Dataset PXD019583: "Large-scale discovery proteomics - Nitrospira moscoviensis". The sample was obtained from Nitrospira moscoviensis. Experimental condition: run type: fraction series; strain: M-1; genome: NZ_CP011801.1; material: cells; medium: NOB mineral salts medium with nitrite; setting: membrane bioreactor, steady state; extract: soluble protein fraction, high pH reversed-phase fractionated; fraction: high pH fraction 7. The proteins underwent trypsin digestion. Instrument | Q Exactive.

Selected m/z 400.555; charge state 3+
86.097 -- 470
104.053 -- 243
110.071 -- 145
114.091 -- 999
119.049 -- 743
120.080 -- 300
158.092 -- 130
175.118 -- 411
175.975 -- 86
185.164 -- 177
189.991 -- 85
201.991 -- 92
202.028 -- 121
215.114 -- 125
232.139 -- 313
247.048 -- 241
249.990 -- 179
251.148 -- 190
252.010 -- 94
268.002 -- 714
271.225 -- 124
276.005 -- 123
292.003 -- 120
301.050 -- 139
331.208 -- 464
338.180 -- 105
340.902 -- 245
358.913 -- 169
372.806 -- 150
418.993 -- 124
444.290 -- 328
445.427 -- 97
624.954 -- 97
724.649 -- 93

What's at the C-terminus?
The residue is arginine (R).

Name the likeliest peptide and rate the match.
LHSTSMVLVGR [secure]

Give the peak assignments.
175.12 (y1+), 232.14 (y2+), 331.21 (y3+), 444.29 (y4+), 251.15 (b2+), 338.18 (b3+), 158.09 (y1-NH3+), 215.11 (y2-NH3+), 86.10 (imm. L/I), 104.05 (imm. M), 110.07 (imm. H)